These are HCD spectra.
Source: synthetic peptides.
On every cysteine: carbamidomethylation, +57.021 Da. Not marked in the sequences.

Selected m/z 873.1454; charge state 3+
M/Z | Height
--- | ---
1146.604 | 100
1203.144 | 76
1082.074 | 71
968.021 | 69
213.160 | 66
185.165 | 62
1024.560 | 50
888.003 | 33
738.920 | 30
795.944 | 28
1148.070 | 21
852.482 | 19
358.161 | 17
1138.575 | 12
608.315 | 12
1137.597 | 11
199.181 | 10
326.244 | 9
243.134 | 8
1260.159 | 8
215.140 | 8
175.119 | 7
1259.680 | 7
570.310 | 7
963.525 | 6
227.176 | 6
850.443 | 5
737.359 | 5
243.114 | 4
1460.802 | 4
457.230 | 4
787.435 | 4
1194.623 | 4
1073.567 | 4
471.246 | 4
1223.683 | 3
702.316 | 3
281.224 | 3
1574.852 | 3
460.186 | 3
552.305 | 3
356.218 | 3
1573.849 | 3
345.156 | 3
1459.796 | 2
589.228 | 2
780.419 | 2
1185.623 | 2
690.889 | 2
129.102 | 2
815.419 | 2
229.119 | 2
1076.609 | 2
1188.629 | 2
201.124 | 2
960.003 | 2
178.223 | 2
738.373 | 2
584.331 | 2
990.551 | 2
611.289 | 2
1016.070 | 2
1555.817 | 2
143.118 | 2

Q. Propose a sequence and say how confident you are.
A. VLIEDLCAINPRFLLLESQAFR [99%]

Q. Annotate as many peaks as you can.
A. 175.119 (y1); 608.315 (y5); 737.359 (y6); 850.443 (y7); 963.525 (y8); 1076.609 (y9); 1223.683 (y10); 738.920 (y12++); 795.944 (y13++); 852.482 (y14++); 888.003 (y15++); 968.021 (y16++); 1024.560 (y17++); 1082.074 (y18++); 1146.604 (y19++); 1203.144 (y20++); 1259.680 (y21++); 213.160 (b2); 326.244 (b3); 570.310 (b5); 1459.796 (y12-NH3); 1573.849 (y13-NH3); 787.435 (y13-NH3++); 1073.567 (y18-NH3++); 1137.597 (y19-H2O++); 1194.623 (y20-NH3++); 552.305 (b5-H2O); 185.165 (a2); 199.181 (internal-LI-CO); 201.124 (internal-DL-CO); 215.140 (internal-IE-CO); 227.176 (internal-LI); 229.119 (internal-DL); 243.134 (internal-IE); 356.218 (internal-LIE); 358.161 (internal-IED); 460.186 (internal-DLCA); 471.246 (internal-LIED); 1460.802 (y12-NH3 iso1); 1574.852 (y13-NH3 iso1)